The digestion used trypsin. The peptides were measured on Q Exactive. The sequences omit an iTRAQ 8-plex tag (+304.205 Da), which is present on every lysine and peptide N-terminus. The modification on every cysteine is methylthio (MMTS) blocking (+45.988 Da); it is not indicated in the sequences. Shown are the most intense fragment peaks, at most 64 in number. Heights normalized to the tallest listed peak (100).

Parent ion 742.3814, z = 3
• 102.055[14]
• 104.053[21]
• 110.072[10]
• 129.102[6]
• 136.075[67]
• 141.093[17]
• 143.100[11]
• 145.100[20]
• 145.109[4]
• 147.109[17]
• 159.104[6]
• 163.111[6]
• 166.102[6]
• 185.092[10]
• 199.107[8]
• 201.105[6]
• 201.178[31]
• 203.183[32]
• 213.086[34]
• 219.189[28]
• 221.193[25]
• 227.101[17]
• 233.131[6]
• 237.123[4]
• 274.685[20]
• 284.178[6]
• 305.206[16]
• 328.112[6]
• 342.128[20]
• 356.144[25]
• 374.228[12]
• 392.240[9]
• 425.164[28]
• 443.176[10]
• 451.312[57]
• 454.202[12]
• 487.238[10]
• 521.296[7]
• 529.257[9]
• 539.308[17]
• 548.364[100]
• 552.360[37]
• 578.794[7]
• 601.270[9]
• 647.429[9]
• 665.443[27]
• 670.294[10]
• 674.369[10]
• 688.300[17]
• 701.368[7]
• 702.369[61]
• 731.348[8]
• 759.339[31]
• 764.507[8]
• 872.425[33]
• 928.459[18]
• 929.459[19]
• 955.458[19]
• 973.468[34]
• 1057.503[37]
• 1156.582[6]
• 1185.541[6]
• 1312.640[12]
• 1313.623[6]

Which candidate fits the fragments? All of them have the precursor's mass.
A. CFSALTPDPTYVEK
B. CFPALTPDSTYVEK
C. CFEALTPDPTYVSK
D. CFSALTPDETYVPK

Candidate D.

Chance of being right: 99%
Peak identities: 102.055 (imm. E), 136.075 (imm. Y), 274.685 (y2²⁺), 305.206 (tag ion), 451.312 (y1), 454.202 (b1), 548.364 (y2), 601.270 (b2), 647.429 (y3), 670.294 (b3-H2O), 688.300 (b3), 759.339 (b4), 872.425 (b5), 955.458 (b6-H2O), 973.468 (b6), 1185.541 (b8)